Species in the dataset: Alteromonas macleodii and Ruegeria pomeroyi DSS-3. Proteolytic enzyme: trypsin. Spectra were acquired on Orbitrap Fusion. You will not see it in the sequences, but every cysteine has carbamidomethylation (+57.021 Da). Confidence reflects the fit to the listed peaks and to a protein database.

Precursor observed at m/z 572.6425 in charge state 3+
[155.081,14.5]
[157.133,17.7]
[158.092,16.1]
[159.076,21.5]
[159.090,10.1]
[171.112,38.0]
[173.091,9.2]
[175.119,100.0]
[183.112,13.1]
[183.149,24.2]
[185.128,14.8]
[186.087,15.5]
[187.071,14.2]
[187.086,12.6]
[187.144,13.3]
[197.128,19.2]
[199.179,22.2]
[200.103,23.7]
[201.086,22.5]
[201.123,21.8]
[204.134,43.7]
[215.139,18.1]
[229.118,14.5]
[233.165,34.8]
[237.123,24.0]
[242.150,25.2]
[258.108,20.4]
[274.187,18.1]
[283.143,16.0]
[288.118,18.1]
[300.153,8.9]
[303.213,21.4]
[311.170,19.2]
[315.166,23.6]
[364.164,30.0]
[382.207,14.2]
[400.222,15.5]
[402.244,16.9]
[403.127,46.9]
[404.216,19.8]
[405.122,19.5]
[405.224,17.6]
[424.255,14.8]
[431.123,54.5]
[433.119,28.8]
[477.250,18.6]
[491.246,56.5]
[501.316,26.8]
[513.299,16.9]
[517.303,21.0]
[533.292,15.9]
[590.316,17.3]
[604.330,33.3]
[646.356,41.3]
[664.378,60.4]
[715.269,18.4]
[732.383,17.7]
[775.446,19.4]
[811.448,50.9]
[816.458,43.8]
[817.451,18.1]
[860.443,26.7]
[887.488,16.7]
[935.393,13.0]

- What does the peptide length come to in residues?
  18 residues in total.

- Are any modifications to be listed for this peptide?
  No modifications to list.

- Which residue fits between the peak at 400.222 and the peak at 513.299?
  The gap amounts to 113.077; the matching residue is leucine or isoleucine (L/I) at residue mass 113.084.

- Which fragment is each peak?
  204.134 → y_2
404.216 → y_4
491.246 → y_5
604.330 → y_6
732.383 → y_7
860.443 → y_9
159.076 → b_2
400.222 → b_5
513.299 → b_6
315.166 → y_3-H2O
237.123 → y_5-H2O++
382.207 → b_5-H2O
242.150 → AGL internal
258.108 → EGA internal
288.118 → TEG internal

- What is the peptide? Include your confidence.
  ASAGLLITEGAQISAEGK [99%]